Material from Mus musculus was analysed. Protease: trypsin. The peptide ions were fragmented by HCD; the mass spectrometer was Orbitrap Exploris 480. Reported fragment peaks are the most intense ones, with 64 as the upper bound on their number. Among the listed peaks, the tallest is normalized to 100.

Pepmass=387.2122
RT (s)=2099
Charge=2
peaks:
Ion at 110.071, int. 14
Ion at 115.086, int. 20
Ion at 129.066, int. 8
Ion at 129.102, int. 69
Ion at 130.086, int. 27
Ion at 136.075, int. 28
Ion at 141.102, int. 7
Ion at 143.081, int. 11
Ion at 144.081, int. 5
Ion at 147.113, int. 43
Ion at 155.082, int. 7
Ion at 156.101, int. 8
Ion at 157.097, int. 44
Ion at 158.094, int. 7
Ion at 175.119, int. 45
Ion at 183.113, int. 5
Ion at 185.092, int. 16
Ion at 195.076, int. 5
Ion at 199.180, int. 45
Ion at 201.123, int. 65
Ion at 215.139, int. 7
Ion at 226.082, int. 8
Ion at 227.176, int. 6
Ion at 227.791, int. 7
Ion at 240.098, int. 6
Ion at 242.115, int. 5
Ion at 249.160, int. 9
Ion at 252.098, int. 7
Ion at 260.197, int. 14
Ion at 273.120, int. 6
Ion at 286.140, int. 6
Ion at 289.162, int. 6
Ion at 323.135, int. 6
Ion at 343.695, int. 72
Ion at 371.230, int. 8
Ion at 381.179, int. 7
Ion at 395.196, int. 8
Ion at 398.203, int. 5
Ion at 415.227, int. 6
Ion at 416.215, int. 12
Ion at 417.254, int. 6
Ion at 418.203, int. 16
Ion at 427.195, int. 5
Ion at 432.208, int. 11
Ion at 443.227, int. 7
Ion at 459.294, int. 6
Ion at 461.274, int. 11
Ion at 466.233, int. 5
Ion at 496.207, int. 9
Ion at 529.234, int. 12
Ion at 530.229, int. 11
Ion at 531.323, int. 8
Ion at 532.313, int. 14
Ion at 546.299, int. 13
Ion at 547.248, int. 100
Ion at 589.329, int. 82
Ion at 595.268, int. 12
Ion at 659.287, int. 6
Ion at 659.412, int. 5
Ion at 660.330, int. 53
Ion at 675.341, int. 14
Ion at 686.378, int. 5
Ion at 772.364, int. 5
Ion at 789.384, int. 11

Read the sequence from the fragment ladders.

The precursor, m/z 387.2122 with charge state 2+, has neutral mass 772.410 Da.

y-ion series, C-terminus onward, starting at 19.018 (water plus a proton):
y1 147.113: +128.095 = K
y2 260.197: +113.084 = L/I
y4 461.274: +201.077 = a gap (could be N + S, in either order)
y5 532.313: +71.039 = A
y6 589.329: +57.016 = G
y7 686.378: +97.049 = P
Beyond the last y ion, up to the whole peptide (MH+): 87.04 = S

b series, read from the N-terminus, beginning at a proton (1.007):
b2 185.092: +184.085 = a gap (could be P + S, in either order)
b3 242.115: +57.023 = G

Reading, N- to C-terminus: SPGA{201.077}LK (unresolved stretches are given as masses). Mass does not tell L from I, so L stands for either.

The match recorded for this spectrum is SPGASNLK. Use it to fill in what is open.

The gap of 201.077 is SN, calculated 201.075.
Total: 772.408 Da calculated, 772.410 Da from the precursor.

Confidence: 0.99
Labelled peaks:
589.33 → y_6
343.70 → y_7^2+
129.10 → y_1-H2O
157.10 → a_2
147.11 → y_1
130.09 → y_1-NH3
185.09 → b_2
532.31 → y_5
260.20 → y_2
461.27 → y_4
273.12 → ASN internal
427.20 → PGASN internal
242.12 → b_3
686.38 → y_7
Another precursor seems to contribute: DIAANEENRK, charge 3, m/z 387.19; its peaks: y_3 417.25, y_4 546.30, y_5 675.34, y_6 789.38